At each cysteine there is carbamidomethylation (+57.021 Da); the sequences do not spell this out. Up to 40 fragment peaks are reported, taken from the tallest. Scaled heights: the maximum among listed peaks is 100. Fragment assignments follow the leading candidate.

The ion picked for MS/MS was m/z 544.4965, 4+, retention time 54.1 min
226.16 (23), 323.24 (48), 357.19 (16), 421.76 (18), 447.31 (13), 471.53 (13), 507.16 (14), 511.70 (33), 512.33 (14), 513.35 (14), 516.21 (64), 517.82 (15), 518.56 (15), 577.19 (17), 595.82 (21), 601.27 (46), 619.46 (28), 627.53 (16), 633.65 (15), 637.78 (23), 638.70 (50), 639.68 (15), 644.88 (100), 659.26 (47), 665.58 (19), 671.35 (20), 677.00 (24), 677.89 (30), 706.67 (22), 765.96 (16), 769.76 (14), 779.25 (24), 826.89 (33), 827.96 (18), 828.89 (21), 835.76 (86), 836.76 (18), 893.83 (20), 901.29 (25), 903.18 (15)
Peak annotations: 323.24 (y(5)(2+)); 637.78 (y(10)(2+)); 706.67 (y(11)(2+) +H); 835.76 (y(14)(2+) +NGS); 677.00 (b(6)); 765.96 (b(13)(2+)); 644.88 (y(5) or y(16)(3+))
Leading candidate: DKMMNGSHYSYSENRVEK
ID confidence: highly likely
Mods: none
Calculated monoisotopic mass: 2173.9521 Da
Matched intensity: 29%

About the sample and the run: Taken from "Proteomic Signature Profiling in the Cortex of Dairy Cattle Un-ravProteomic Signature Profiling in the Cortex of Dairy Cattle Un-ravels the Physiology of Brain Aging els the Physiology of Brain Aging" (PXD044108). Taxon: Bos taurus. The sample: material: brain cortex; health: healthy; treatment: aged (16-24 years). Proteins were subjected to digestion with trypsin. Mass spectrometer: LTQ Orbitrap. Fragmentation method: CID. Fragments were measured at unit resolution, so match them within 0.5 m/z.